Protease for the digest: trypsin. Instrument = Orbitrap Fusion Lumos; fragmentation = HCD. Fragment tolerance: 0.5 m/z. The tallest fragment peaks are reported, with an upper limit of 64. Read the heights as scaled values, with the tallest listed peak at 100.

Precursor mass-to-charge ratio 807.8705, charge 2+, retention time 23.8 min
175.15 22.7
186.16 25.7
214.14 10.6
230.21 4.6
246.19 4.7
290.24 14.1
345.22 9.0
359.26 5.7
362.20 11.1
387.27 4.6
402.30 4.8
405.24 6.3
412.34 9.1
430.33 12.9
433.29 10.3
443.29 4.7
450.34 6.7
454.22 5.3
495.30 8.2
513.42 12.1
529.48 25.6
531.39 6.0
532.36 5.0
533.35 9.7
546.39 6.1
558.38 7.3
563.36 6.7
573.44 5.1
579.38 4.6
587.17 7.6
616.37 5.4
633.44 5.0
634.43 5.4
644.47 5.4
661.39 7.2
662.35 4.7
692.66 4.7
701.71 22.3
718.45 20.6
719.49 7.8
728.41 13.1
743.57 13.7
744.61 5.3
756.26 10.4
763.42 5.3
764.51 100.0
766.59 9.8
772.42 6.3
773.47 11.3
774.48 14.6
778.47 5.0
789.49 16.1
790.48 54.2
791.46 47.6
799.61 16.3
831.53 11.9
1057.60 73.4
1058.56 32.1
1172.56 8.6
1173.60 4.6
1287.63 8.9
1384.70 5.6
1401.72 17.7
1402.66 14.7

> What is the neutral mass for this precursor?
First m/z − 1.00728, then × 2: 1613.726 Da.

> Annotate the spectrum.
* 175.15 = y1
* 290.24 = y2
* 405.24 = y3
* 533.35 = y4
* 661.39 = y5
* 718.45 = y6
* 831.53 = y7
* 1057.60 = y9
* 529.48 = y9^2
* 1172.56 = y10
* 1287.63 = y11
* 1401.72 = y12
* 701.71 = y12^2
* 214.14 = b2
* 443.29 = b4
* 558.38 = b5
* 387.27 = y3-18
* 1384.70 = y12-17
* 186.16 = a2
* 719.49 = y6 13C
* 1058.56 = y9 13C
* 1173.60 = y10 13C
* 1402.66 = y12 13C

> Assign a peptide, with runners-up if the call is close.
1) NVNDDPELGKQDDR 0.99

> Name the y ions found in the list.
y1, y2, y3, y4, y5, y6, y7, y9, y10, y11 and y12.

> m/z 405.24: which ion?
Peak at m/z 405.24, assigned y3: the last 3 residues (DDR), charge 1+.

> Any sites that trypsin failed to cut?
The sequence shows 1: after K10.